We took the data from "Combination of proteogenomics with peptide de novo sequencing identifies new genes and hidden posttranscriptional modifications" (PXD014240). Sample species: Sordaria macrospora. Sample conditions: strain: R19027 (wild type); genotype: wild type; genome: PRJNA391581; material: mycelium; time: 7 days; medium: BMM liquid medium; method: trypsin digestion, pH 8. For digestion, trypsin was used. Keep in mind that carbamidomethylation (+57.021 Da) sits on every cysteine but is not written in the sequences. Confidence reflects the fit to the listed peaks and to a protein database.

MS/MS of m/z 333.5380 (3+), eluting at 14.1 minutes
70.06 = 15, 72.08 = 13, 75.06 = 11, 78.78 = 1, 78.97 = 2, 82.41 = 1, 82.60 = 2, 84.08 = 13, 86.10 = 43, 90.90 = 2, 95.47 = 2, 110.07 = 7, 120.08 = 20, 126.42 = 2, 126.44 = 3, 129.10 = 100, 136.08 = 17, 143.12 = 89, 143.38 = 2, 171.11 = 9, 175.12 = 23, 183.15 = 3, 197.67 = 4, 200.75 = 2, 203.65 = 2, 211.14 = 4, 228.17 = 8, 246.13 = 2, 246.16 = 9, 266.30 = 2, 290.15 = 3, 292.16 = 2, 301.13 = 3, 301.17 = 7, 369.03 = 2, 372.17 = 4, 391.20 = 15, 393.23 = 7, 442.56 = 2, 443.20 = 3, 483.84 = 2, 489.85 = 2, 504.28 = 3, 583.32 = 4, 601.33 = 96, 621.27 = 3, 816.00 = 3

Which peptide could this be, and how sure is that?
GIVKPLTDR
Certainty: 99%

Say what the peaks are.
m/z 601.33: y5
m/z 143.12: a2
m/z 86.10: Imm-L/I
m/z 175.12: y1
m/z 70.06: Imm-P
m/z 391.20: y3
m/z 72.08: Imm-V
m/z 84.08: Imm-K-17
m/z 171.11: b2
m/z 228.17: VK internal
m/z 301.17: y5(2+)
m/z 583.32: y5-18
m/z 211.14: PL internal
m/z 183.15: PL-28 internal
m/z 504.28: y4
m/z 290.15: y2
m/z 292.16: y5-18(2+)

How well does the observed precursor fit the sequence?
Computed m/z 333.5380, giving +0.1 ppm error.